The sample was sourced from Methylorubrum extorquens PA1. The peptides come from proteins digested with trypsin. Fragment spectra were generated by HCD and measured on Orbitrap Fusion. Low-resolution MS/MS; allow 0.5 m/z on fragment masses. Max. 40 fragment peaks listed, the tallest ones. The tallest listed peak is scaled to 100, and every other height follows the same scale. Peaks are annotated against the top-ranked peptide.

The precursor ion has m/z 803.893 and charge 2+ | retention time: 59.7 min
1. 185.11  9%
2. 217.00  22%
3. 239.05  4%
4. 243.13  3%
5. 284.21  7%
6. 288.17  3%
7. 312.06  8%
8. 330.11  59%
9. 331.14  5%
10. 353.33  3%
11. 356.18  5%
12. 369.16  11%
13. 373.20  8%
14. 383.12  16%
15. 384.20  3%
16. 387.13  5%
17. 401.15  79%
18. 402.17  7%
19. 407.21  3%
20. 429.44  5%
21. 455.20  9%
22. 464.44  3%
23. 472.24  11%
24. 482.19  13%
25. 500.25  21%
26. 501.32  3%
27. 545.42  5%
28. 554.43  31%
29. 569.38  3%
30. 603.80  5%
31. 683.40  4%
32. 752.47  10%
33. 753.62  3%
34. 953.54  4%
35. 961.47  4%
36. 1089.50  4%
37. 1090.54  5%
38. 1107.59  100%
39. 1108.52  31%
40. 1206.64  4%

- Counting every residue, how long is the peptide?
  It has 15 residues.

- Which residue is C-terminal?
  It is lysine (K).

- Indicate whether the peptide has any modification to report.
  No modification to report.

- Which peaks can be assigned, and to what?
  217.00 -> b_2 | 312.06 -> b_3-H2O | 330.11 -> b_3 | 373.20 -> a_4 | 383.12 -> b_4-H2O | 384.20 -> b_4-H2O M+1 | 401.15 -> b_4 | 402.17 -> b_4 M+1 | 407.21 -> y_3 | 472.24 -> a_5 | 482.19 -> b_5-H2O | 500.25 -> b_5 | 501.32 -> b_5 M+1 | 554.43 -> y_4 or y_10++ | 569.38 -> a_6 | 603.80 -> y_11++ | 752.47 -> y_6 | 753.62 -> y_6 M+1 | 953.54 -> y_8 | 1089.50 -> y_10-H2O | 1090.54 -> y_10-NH3 | 1107.59 -> y_10 | 1108.52 -> y_10 M+1 | 1206.64 -> y_11

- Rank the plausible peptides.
  SELAVPGSNPTFMEK - confident

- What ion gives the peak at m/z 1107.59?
  The peak at m/z 1107.59 comes from y_10, that is, the last 10 residues (PGSNPTFMEK), charge 1+.